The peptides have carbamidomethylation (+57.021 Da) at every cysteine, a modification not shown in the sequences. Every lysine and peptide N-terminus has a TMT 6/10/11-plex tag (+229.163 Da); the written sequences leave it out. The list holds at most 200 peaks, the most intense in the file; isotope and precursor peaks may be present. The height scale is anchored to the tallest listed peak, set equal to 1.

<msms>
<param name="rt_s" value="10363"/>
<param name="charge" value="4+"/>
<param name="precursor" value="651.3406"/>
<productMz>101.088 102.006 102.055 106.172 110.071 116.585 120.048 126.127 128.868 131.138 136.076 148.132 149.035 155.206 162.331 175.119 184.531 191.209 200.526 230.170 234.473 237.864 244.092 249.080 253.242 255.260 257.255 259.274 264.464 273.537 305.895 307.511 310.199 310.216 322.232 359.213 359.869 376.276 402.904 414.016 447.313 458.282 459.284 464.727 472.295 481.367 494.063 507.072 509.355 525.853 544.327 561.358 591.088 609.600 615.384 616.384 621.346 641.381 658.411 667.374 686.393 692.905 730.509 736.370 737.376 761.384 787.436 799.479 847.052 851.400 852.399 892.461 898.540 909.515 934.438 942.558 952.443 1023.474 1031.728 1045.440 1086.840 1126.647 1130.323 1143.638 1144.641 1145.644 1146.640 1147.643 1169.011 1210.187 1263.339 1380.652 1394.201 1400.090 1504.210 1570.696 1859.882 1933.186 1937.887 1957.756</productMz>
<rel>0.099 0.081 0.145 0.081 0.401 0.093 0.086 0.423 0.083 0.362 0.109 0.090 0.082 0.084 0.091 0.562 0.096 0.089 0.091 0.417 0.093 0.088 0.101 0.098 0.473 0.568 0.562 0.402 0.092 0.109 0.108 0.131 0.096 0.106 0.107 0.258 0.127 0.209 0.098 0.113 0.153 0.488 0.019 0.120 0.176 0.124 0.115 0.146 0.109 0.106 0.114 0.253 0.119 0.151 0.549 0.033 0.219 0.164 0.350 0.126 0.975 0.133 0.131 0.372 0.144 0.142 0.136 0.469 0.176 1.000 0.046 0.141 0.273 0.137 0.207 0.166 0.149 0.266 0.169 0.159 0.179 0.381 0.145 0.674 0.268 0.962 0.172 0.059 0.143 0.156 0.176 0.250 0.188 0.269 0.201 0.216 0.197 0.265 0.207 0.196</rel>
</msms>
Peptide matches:
1) LDYDDTANELLHDVTPNAK (firm)
PTMs: only the fixed ones | Molecular formula: C108[13C]8H182N26[15N]2O39 | Calculated mass: 2601.3328 Da | Backbone bonds with an ion: 10 of 18 | Species: Mytilus galloprovincialis | Neutral mass: 2601.333 Da | Order not fixed by the main ion series: L1-D2, N8-T15
Fragment annotation:
  102.055 immonium E
  110.071 immonium H
  126.127 reporter
  131.138 reporter
  136.076 immonium Y
  230.170 tag ion
  376.276 y1
  447.313 y2
  458.282 b2
  459.284 b2 M+1
  544.327 y3-NH3
  561.358 y3
  621.346 b3
  641.381 y4-NH3
  658.411 y4
  736.370 b4
  737.376 b4 M+1
  851.400 b5
  852.399 b5 M+1
  934.438 b6-H2O
  952.443 b6
  1023.474 b7

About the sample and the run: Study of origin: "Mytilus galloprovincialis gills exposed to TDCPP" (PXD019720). The sample comes from Mytilus galloprovincialis. Recorded for this sample: run type: fraction series; material: gills; mixed conditions: control, solvent control (acetone) and TDCPP 10 µg/L at 7 and 28 days; extract: high pH reversed-phase peptide fraction; fraction: fraction 3. Proteolysis was carried out with trypsin. MS instrument: LTQ Orbitrap Elite.